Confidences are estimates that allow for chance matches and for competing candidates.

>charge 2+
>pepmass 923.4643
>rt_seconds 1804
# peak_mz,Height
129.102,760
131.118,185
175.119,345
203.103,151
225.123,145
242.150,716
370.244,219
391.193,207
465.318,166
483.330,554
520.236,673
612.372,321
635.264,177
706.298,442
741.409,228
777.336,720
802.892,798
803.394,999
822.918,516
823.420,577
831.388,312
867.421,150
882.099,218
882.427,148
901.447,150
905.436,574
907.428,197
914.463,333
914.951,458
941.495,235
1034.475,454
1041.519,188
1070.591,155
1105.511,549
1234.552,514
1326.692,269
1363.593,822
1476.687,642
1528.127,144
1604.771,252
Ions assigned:
175.119,y1+
391.193,y3+
520.236,y4+
635.264,y5+
706.298,y6+
777.336,y7+
905.436,y8+
1034.475,y9+
1105.511,y10+
1234.552,y11+
1363.593,y12+
1476.687,y13+
1604.771,y14+
802.892,y14++
242.150,b2+
370.244,b3+
483.330,b4+
612.372,b5+
741.409,b6+
941.495,b8+
1326.692,b12+
225.123,b2-NH3+
465.318,b4-H2O+
914.463,precursor-H2O++
914.951,precursor-NH3++
803.394,y14++ 13C
Best match: LQKLEEAEKAADESER
P(correct): 0.99
Other contenders: n/a
Mods: none | Elemental formula: C76H128N22O31 | Monoisotopic mass: 1844.9116 Da | Precursor mass error: +1.3 ppm | Matched intensity: 75% | Neutral mass: 1844.914 Da | Order not fixed by the main ion series: L1-Q2, S14-E15

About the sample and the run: Species sampled: Homo sapiens. The fragments were produced by HCD.